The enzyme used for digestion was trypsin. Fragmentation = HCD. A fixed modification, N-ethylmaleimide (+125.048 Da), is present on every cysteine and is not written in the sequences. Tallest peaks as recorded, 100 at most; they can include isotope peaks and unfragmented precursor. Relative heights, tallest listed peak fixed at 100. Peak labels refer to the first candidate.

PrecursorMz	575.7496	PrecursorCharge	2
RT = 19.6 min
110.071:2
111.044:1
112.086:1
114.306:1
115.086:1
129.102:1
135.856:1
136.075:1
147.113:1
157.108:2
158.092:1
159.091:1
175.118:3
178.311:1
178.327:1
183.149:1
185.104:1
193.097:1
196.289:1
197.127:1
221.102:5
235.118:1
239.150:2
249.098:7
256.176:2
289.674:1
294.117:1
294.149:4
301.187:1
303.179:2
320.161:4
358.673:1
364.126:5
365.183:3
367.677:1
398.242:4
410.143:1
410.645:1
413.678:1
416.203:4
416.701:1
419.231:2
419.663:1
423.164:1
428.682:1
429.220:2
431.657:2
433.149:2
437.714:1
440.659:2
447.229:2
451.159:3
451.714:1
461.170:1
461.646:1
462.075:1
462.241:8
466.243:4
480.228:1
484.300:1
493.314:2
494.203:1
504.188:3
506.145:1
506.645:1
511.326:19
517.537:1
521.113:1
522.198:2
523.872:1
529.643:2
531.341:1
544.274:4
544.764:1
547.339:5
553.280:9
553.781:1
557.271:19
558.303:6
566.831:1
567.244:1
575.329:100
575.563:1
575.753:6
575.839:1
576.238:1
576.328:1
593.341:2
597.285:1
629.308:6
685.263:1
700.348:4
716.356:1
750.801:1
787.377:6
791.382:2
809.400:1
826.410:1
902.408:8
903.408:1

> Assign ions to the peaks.
y1 +R 175.12
y2 +Q 303.18
y3 +Y 466.24
y4 +Y 629.31
y5 +A 700.35
y6 +S 787.38
y7 +D 902.41
b2 +[Gln->pyro-Glu]-QH 249.10
b3 +D 364.13
b4 +S 451.16
b5 +A 522.20
b6 +Y 685.26
y1-H2O 157.11
y1-NH3 158.09
b4-H2O 433.15
b5-H2O 504.19
a2 221.10
a4 423.16
a5 494.20
p-NH3++ 567.24
p++ 575.75
Imm-H 110.07
Imm-R-NH3 112.09
Imm-Y 136.08
y7 13C 903.41

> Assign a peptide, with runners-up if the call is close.
[Gln->pyro-Glu]-QHDSAYYQR
Match probability: 99%

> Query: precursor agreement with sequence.
Theory gives m/z 575.7492; the error is then +0.6 ppm.

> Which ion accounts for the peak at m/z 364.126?
The peak at m/z 364.126 belongs to b3, i.e. the first 3 residues (QHD), charge 1+.

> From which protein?
Serine/threonine-protein kinase CBK1 (Rt10032_c10g4073, A0A511KJL5, Rhodotorula toruloides), residues 327 to 335 (not unique: other genes encoding it, 3).